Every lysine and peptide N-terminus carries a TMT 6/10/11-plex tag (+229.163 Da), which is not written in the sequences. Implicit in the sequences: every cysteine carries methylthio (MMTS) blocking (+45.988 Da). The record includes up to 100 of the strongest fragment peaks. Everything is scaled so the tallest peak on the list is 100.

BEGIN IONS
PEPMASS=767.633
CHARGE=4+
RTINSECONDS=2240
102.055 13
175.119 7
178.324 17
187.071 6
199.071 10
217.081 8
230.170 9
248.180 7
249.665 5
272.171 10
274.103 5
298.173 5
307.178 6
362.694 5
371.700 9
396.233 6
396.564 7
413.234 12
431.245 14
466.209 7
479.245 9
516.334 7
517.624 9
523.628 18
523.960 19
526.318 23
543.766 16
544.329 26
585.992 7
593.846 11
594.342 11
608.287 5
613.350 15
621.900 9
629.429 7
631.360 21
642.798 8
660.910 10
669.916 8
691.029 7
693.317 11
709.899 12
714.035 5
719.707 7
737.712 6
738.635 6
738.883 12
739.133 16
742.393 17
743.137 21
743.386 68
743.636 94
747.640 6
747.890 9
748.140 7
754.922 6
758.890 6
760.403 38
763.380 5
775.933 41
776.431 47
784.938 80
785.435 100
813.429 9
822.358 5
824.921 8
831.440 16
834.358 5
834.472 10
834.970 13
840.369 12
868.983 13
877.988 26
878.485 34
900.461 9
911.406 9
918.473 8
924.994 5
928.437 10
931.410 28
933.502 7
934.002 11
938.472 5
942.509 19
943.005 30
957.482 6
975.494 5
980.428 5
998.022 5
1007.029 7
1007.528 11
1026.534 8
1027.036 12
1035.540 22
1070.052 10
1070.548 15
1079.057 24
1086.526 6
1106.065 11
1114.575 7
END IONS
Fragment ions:
| m/z | ion |
|---|---|
| 175.119 | y1 +R |
| 272.171 | y2 +P |
| 629.429 | y3 +K |
| 593.846 | y8(2+) |
| 396.233 | y8(3+) |
| 784.938 | y12(2+) |
| 523.628 | y12(3+) |
| 834.472 | y13(2+) +V |
| 877.988 | y14(2+) +S |
| 942.509 | y15(2+) +E |
| 1007.029 | y16(2+) +E |
| 1035.540 | y17(2+) +G |
| 1079.057 | y18(2+) +S |
| 719.707 | y18(3+) |
| 1114.575 | y19(2+) +A |
| 743.386 | y19(3+) |
| 431.245 | b3 +GGS |
| 544.329 | b4 +I |
| 840.369 | b6 +S[Phospho]E |
| 911.406 | b7 +A |
| 775.933 | y12-18(2+) |
| 776.431 | y12-17(2+) |
| 868.983 | y14-18(2+) |
| 933.502 | y15-18(2+) |
| 934.002 | y15-17(2+) |
| 998.022 | y16-18(2+) |
| 1026.534 | y17-18(2+) |
| 1027.036 | y17-17(2+) |
| 1070.052 | y18-18(2+) |
| 1070.548 | y18-17(2+) |
| 1106.065 | y19-17(2+) |
| 413.234 | b3-18 |
| 526.318 | b4-18 |
| 613.350 | b5-98 |
| 693.317 | b5-18 |
| 742.393 | b6-98 |
| 822.358 | b6-18 |
| 813.429 | b7-98 |
| 900.461 | b8-98 |
| 980.428 | b8-18 |
| 957.482 | b9-98 |
| 1086.526 | b10-98 |
| 516.334 | a4 |
| 743.137 | precursor-98(4+) |
| 763.380 | precursor-17(4+) |
| 187.071 | internal-GE |
| 199.071 | internal-ES-18 |
| 217.081 | internal-ES |
| 274.103 | internal-SGE |
| 102.055 | immonium E |
| 230.170 | tag ion |
| 396.564 | y8(3+) isotope |
| 523.960 | y12(3+) isotope |
| 594.342 | y8(2+) isotope |
| 785.435 | y12(2+) isotope |
| 834.970 | y13(2+) isotope |
| 878.485 | y14(2+) isotope |
| 943.005 | y15(2+) isotope |
| 1007.528 | y16(2+) isotope |
Peptide: GGSIS[Phospho]EASGEESVPLGDRGSQEKPR
Confidence: leaning
Close rivals: GGSISEAS[Phospho]GEESVPLGDRGSQEKPR (doubtful); GGS[Phospho]ISEASGEESVPLGDRGSQEKPR (doubtful)
The peaks do not settle the modification site.
Species: Mus musculus

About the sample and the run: The sample comes from Mus musculus. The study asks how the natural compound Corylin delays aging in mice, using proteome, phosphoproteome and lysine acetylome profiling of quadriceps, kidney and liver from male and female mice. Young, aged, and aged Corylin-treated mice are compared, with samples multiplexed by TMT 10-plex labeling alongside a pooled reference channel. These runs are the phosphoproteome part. Experimental condition: strain: C57BL/6J; material: quadriceps muscle; extract: TiO2 phosphopeptide enrichment (acetyl-lysine flow-through); sex: male; mixed groups: young, aged, aged + Corylin, pooled reference. Protein cleavage by trypsin. Spectra from Orbitrap Fusion Lumos.